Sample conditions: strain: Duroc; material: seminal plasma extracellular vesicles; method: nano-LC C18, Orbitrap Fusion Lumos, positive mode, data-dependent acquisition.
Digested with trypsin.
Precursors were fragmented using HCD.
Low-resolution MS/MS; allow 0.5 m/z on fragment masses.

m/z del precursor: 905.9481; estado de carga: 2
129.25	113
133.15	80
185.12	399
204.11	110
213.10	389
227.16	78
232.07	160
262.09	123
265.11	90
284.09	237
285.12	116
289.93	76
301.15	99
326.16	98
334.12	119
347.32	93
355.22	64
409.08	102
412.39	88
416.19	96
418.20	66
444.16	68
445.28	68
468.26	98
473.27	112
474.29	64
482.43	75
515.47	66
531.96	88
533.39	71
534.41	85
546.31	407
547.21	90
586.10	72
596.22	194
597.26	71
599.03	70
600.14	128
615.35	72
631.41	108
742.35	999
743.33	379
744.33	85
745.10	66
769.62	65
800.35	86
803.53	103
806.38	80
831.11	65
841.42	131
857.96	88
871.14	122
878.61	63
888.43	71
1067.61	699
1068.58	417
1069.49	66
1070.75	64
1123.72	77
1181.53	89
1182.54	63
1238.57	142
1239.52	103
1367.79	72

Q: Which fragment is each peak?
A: y2 = 262.09; y3 = 409.08; y4 = 546.31; y6 = 742.35; y7 = 841.42; y9 = 1067.61; y9²⁺ = 534.41; y10 = 1181.53; y11 = 1238.57; y14²⁺ = 800.35; b2 = 213.10; b3 = 284.09; b4 = 444.16; b7 = 744.33; b10 = 1069.49; a2 = 185.12; a4 = 416.19; y4 M+1 = 547.21; y6 M+1 = 743.33; y9 M+1 = 1068.58; y10 M+1 = 1182.54; y11 M+1 = 1239.52

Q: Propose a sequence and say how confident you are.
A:
- VIAC[Carbamidomethyl]EGNPEVPVHFDK | 99%